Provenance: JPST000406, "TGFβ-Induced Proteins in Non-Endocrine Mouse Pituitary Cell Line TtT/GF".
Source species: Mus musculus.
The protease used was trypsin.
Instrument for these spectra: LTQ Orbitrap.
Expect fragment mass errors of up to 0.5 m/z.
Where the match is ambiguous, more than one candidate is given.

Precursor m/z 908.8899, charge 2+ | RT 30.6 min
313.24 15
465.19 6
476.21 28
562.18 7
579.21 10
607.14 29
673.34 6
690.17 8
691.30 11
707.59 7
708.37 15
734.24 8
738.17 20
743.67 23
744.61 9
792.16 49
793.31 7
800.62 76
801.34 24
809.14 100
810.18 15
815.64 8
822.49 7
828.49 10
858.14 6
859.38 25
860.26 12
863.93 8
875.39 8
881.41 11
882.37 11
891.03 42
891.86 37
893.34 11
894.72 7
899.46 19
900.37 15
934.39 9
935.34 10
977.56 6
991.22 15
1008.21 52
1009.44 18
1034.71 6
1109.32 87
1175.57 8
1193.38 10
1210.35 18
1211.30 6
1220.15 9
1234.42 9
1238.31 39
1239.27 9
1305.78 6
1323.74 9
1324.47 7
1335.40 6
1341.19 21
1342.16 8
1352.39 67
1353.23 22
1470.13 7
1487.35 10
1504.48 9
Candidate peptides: {"SENK[+6.0201]NEGQDAMMYC[+57.0215]K[+6.0201]": 0.99}
Theoretical neutral mass: 1815.7629 Da
Share of listed intensity explained: 67%
Bonds covered: 10 of 14
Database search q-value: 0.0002
Observed mass: 1815.765 Da
Marked peaks:
465.19: b4
476.21: y3
562.18: b5-NH3
579.21: b5
607.14: y4
690.17: b6-H2O
691.30: b6-NH3
708.37: b6
738.17: y5
743.67: y12++ or b13-H2O++
792.16: y6-NH3 or y13-H2O++
800.62: y13++
809.14: y6
810.18: y6 isotope
875.39: b8-H2O
893.34: b8
991.22: b9-NH3
1008.21: b9
1109.32: y9
1193.38: b11-NH3
1210.35: b11
1211.30: b11 isotope
1238.31: y10
1239.27: y10 isotope
1324.47: b12-NH3
1335.40: y11-NH3
1341.19: b12
1342.16: b12 isotope
1352.39: y11
1353.23: y11 isotope
1487.35: b13-NH3
1504.48: b13